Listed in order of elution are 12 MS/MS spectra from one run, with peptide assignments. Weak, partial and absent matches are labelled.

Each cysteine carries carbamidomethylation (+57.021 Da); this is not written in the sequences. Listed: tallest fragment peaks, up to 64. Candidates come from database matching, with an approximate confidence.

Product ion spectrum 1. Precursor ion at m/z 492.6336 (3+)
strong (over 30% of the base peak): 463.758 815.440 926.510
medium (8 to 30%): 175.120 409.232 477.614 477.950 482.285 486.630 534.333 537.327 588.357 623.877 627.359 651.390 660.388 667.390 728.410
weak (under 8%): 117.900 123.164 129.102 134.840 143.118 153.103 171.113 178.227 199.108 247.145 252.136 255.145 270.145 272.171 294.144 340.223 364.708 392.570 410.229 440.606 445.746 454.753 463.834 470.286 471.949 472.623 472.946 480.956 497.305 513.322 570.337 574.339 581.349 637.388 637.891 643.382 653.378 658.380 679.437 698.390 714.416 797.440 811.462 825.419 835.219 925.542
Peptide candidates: {"KTAPSIGGVKKPHR": 0.90}
PTMs: none; Molecular formula: C65H114N22O17; Mass error: +3.9 ppm; Backbone bonds with an ion: 6 of 13
Assignments:
y1: 175.120
int TAP-H2O: 252.136
int TAP: 270.145
y11^3+: 392.570
y3: 409.232
b10^2+: 470.286
precursor-H2O^3+: 486.630
b11^2+: 534.333
y4: 537.327
y11^2+: 588.357
y12^2+: 623.877
b13^2+: 651.390
b9: 811.462

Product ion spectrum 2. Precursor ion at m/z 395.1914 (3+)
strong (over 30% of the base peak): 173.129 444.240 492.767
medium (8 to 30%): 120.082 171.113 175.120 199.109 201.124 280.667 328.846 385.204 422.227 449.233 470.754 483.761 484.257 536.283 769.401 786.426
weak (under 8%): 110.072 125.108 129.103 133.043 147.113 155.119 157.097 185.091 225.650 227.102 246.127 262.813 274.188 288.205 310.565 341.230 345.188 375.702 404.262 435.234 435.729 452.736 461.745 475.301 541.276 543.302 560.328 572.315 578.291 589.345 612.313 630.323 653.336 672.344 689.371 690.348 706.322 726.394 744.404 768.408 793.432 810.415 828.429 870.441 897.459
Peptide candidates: {"CTEGFNATRK": 0.90}
PTMs: only the fixed ones; Molecular formula: C48H78N16O17S; Mass error: +6.1 ppm; Backbone bonds with an ion: 6 of 9
Assignments:
imm F: 120.082
y1-H2O: 129.103
a1: 133.043
y1: 147.113
y3: 404.262
y8-H2O^2+: 452.736
y8^2+: 461.745
y4: 475.301
y5-NH3: 572.315
y5: 589.345
y7: 793.432

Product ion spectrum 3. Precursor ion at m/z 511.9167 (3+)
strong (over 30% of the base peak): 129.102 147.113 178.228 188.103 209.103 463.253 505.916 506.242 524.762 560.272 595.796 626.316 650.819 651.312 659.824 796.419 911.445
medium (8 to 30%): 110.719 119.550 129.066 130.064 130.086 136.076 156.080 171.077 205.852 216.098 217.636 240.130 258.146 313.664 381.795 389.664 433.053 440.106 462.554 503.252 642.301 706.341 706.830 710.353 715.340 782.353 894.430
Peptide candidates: {"NTQAAHDGIYSTQK": 0.99}
PTMs: none; Molecular formula: C64H100N20O24; Mass error: +4.1 ppm; Backbone bonds with an ion: 10 of 13
Assignments:
y1-H2O: 129.102
y1-NH3: 130.086
imm Y: 136.076
y1: 147.113
a2: 188.103
int AH: 209.103
b2: 216.098
y2-NH3: 258.146
y5^2+: 313.664
b8-NH3^2+: 389.664
y4: 463.253
precursor-H2O^3+: 505.916
precursor-NH3^3+: 506.242
y9^2+: 524.762
y10^2+: 560.272
y11^2+: 595.796
y5: 626.316
y12-H2O^2+: 650.819
y12-NH3^2+: 651.312
y12^2+: 659.824
y13^2+: 710.353
y7: 796.419
y8-NH3: 894.430
y8: 911.445

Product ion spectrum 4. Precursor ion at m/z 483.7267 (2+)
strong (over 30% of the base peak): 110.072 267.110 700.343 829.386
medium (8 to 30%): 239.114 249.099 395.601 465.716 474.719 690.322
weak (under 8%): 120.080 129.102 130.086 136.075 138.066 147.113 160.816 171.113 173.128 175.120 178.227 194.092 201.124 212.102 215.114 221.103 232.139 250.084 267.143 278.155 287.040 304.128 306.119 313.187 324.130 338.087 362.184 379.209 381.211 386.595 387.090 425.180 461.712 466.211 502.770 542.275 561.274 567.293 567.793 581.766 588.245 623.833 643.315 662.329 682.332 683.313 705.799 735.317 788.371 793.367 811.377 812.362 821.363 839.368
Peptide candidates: {"HEGTYFGR": 0.99}
PTMs: none; Molecular formula: C43H59N13O13; Mass error: +3.4 ppm; Backbone bonds with an ion: 7 of 7
Assignments:
imm H: 110.072
imm F: 120.080
imm Y: 136.075
y1: 175.120
y2-NH3: 215.114
y2: 232.139
a2: 239.114
b2-H2O: 249.099
b2: 267.110
b3-H2O: 306.119
b3: 324.130
y3-NH3: 362.184
y3: 379.209
b4: 425.180
precursor-H2O^2+: 474.719
y4: 542.275
b5: 588.245
y5: 643.315
y6-H2O: 682.332
y6-NH3: 683.313
y6: 700.343
b6: 735.317
y7-H2O: 811.377
y7-NH3: 812.362
y7: 829.386

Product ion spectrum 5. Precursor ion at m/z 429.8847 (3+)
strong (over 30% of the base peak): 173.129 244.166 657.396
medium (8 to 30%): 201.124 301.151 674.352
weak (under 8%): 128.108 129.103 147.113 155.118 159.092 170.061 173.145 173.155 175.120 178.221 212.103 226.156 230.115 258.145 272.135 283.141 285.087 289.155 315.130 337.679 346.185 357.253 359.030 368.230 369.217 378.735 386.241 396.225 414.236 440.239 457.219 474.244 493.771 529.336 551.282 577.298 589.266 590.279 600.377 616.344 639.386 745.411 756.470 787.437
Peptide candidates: {"WDAQLPHQHR": 0.90}
PTMs: none; Molecular formula: C57H82N20O15; Mass error: +4.2 ppm; Backbone bonds with an ion: 7 of 9
Assignments:
imm W: 159.092
y1: 175.120
y4^2+: 289.155
y5^2+: 337.679
y3: 440.239
y8^2+: 493.771
y9^2+: 551.282
y4: 577.298
y5: 674.352
y6: 787.437

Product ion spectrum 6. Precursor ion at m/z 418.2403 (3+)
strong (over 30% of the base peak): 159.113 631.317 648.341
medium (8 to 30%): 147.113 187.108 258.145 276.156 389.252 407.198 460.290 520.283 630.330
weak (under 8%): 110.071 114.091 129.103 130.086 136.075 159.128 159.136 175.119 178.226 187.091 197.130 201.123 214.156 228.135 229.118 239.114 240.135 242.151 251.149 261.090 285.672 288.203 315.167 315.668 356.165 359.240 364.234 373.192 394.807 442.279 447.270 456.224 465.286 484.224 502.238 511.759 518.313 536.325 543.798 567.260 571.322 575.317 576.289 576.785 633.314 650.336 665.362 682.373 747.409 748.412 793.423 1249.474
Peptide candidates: {"LIHTAEQATLR": 0.90}
PTMs: none; Molecular formula: C54H93N17O17; Mass error: +4.4 ppm; Backbone bonds with an ion: 8 of 10
Assignments:
imm H: 110.071
y1: 175.119
y5-H2O^2+: 285.672
y2: 288.203
b3: 364.234
y3: 389.252
y4-H2O: 442.279
b4-H2O: 447.270
y4: 460.290
b4: 465.286
b5-H2O: 518.313
b5: 536.325
y5-NH3: 571.322
b6: 665.362
b7: 793.423

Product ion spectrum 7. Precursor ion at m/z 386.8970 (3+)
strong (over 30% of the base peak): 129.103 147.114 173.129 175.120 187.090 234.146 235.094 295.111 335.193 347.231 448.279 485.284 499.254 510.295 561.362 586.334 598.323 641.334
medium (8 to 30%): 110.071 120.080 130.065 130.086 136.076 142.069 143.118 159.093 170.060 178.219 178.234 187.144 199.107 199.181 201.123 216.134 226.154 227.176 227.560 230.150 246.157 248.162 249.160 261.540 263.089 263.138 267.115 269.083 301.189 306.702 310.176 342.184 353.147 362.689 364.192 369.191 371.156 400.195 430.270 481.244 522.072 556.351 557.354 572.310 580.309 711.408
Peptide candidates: {"KPDGTVLLSTK": 0.99}
PTMs: none; Molecular formula: C51H91N13O17; Mass error: +3.1 ppm; Backbone bonds with an ion: 7 of 10
Assignments:
y1-H2O: 129.103
y1-NH3: 130.086
y1: 147.114
b2: 226.154
y2-H2O: 230.150
y2: 248.162
y3: 335.193
int PDGT: 371.156
y4-H2O: 430.270
y4: 448.279
b5-H2O: 481.244
b5: 499.254
y5: 561.362
b6-H2O: 580.309
b6: 598.323
b7: 711.408

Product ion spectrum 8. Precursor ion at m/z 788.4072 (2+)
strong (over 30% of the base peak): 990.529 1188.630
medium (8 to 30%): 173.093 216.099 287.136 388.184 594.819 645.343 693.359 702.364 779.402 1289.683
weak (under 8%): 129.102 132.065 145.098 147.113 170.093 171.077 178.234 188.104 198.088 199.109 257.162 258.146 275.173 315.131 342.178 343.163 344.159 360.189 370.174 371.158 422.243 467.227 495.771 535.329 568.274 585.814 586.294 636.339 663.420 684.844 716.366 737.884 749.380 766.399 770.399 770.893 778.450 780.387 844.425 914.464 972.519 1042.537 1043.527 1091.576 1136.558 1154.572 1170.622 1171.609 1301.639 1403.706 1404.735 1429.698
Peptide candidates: {"TANTPTPDDKLFQK": 0.99}
PTMs: none; Molecular formula: C69H110N18O24; Mass error: +3.7 ppm; Backbone bonds with an ion: 12 of 13
Assignments:
y1-H2O: 129.102
a2: 145.098
y1: 147.113
b2: 173.093
int NT-CO: 188.104
int NT-H2O: 198.088
int TP: 199.109
int NT: 216.099
y2-H2O: 257.162
y2-NH3: 258.146
y2: 275.173
b3: 287.136
a4: 360.189
b4-H2O: 370.174
b4-NH3: 371.158
b4: 388.184
y3: 422.243
b5-H2O: 467.227
y8^2+: 495.771
y4: 535.329
b6-H2O: 568.274
y10-H2O^2+: 585.814
y10^2+: 594.819
y11-H2O^2+: 636.339
y11^2+: 645.343
y5: 663.420
y12-H2O^2+: 693.359
y12^2+: 702.364
int PDDKLF: 716.366
y13^2+: 737.884
y6: 778.450
precursor-H2O^2+: 779.402
y8-H2O: 972.519
y8: 990.529
y9: 1091.576
b11-H2O: 1136.558
b11: 1154.572
y10-H2O: 1170.622
y10-NH3: 1171.609
y10: 1188.630
y11: 1289.683
b12: 1301.639
b13: 1429.698

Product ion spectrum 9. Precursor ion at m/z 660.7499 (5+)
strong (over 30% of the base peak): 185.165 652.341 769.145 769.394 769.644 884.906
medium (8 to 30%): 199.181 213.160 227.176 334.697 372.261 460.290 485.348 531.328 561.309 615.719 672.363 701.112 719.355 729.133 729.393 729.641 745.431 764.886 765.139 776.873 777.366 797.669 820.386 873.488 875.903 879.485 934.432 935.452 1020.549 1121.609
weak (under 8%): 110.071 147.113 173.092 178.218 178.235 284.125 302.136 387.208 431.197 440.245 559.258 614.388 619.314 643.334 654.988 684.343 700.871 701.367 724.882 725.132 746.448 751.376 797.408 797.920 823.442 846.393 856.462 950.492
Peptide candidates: {"LLCLDGTRKPVTEAQSCHLAVAPNHAVVSR": 0.60, "anything else": 0.40}
Assignments:
imm H: 110.071
a2: 199.181
b2: 227.176
y6^2+: 334.697
b3: 387.208
y8^2+: 440.245
y4: 460.290
y5: 531.328
y8: 879.485

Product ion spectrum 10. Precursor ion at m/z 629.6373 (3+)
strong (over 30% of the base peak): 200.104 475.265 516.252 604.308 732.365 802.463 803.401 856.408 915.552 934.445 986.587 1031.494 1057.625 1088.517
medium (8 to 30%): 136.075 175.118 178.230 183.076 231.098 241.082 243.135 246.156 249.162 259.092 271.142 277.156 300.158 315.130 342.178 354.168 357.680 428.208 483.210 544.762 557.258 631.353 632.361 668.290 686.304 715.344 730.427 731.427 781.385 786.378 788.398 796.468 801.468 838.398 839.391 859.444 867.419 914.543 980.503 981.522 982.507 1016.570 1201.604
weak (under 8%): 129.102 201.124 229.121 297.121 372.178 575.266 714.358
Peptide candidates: {"EELEGQLGPMAQETQAR": 0.99}
PTMs: none; Molecular formula: C77H127N23O30S; Mass error: +3.2 ppm; Backbone bonds with an ion: 12 of 16
Assignments:
y1: 175.118
a2: 231.098
b2-H2O: 241.082
int EL: 243.135
y2: 246.156
b2: 259.092
int EGQ-H2O: 297.121
int LEG: 300.158
int EGQ: 315.130
b3-H2O: 354.168
y6-H2O^2+: 357.680
b3: 372.178
y4: 475.265
b4-H2O: 483.210
y9^2+: 516.252
y10^2+: 544.762
y5: 604.308
b6-H2O: 668.290
b6: 686.304
y6-H2O: 714.358
y6-NH3: 715.344
y6: 732.365
y7-NH3: 786.378
y7: 803.401
b8-H2O: 838.398
b8: 856.408
y8: 934.445
y9: 1031.494
y10: 1088.517
y11: 1201.604
Likely co-fragmented peptide: AQAALAVNISAAR/2 at m/z 628.36, with b2 200.104, b3 271.142, b4 342.178, y6 631.353, y7 730.427, y9 914.543

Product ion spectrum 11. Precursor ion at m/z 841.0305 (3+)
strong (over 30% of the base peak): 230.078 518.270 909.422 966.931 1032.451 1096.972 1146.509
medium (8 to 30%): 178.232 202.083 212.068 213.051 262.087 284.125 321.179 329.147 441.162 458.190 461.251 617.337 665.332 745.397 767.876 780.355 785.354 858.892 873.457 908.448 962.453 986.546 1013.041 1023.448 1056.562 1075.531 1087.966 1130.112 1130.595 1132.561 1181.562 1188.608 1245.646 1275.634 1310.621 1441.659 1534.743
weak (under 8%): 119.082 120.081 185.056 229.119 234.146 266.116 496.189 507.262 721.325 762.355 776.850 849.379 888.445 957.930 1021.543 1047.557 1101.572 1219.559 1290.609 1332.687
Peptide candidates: {"DNVEMDTFQMECLKDGTWSSK": 0.99}
PTMs: only the fixed ones; Molecular formula: C105H161N27O39S3; Mass error: +3.6 ppm; Backbone bonds with an ion: 17 of 20
Assignments:
imm F: 120.081
a2: 202.083
b2-H2O: 212.068
b2-NH3: 213.051
int VE: 229.119
b2: 230.078
y2: 234.146
y3: 321.179
b3: 329.147
b4-NH3: 441.162
b4: 458.190
y4: 507.262
y6: 665.332
y12^2+: 721.325
y7-H2O: 762.355
y13-NH3^2+: 776.850
y7: 780.355
y13^2+: 785.354
y14^2+: 858.892
y8: 908.448
y15^2+: 909.422
y16-H2O^2+: 957.930
y16^2+: 966.931
y9: 1021.543
y17-H2O^2+: 1023.448
y17^2+: 1032.451
y18-H2O^2+: 1087.966
y18^2+: 1096.972
y19^2+: 1146.509
y10: 1181.562
y11: 1310.621
y12: 1441.659

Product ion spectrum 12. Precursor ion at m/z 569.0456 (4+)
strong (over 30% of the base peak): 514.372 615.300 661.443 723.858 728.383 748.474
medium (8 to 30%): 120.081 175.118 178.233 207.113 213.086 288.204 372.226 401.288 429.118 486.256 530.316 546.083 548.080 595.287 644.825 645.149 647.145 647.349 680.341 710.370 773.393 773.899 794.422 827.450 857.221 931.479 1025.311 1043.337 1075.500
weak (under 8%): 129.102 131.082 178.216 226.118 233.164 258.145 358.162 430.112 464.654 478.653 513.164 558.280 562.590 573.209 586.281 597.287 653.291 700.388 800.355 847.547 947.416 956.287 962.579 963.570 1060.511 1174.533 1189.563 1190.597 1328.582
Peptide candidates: {"KELDELVSAVEEHFFQPQK": 0.99}
PTMs: none; Molecular formula: C103H157N25O33; Mass error: +6.9 ppm; Backbone bonds with an ion: 13 of 18
Assignments:
imm F: 120.081
y1-H2O: 129.102
int QP: 226.118
b2: 258.145
int ELD: 358.162
y3: 372.226
b4: 486.256
y9-H2O^2+: 586.281
y9^2+: 595.287
b5-H2O: 597.287
b5: 615.300
y10^2+: 644.825
y5: 647.349
y11^2+: 680.341
a6: 700.388
b6-H2O: 710.370
y12^2+: 723.858
b6: 728.383
y13^2+: 773.393
y13^2+ 13C: 773.899
y6: 794.422
b7: 827.450
y7: 931.479
y8: 1060.511
y9: 1189.563

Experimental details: enzyme=trypsin. Run on Orbitrap Fusion Lumos, fragmented with HCD.